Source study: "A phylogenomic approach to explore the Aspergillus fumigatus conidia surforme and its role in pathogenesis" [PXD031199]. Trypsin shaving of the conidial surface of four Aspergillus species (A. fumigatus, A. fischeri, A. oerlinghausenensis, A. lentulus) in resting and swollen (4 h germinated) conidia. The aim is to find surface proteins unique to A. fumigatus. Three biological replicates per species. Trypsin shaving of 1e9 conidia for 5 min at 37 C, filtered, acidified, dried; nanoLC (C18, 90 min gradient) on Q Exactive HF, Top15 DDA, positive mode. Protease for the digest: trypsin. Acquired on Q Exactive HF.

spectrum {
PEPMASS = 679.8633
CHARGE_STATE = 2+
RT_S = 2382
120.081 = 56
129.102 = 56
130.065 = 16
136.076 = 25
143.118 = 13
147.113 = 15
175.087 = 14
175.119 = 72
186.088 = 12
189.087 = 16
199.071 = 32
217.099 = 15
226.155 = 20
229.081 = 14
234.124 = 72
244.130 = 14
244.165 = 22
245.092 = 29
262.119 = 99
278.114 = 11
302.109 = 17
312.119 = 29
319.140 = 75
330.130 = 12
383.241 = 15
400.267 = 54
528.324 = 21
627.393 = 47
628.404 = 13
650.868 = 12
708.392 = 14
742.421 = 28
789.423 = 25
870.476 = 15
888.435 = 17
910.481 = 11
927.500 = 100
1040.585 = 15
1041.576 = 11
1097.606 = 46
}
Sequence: NFGIGQDVQPKR - near certain
Monoisotopic mass: 1357.7102 Da | Precursor mass error: +1.3 ppm | Explained intensity: 66%
Peaks accounted for: 927.500 -> y8 | 262.119 -> b2 | 319.140 -> b3 | 234.124 -> a2 | 175.119 -> y1 | 120.081 -> immonium F | 400.267 -> y3 | 627.393 -> y5 | 1097.606 -> y10 | 245.092 -> b2-NH3 | 742.421 -> y6 | 528.324 -> y4 | 226.155 -> int PK | 383.241 -> y3-NH3 | 1040.585 -> y9 | 870.476 -> y7 | 186.088 -> int GQ | 910.481 -> y8-NH3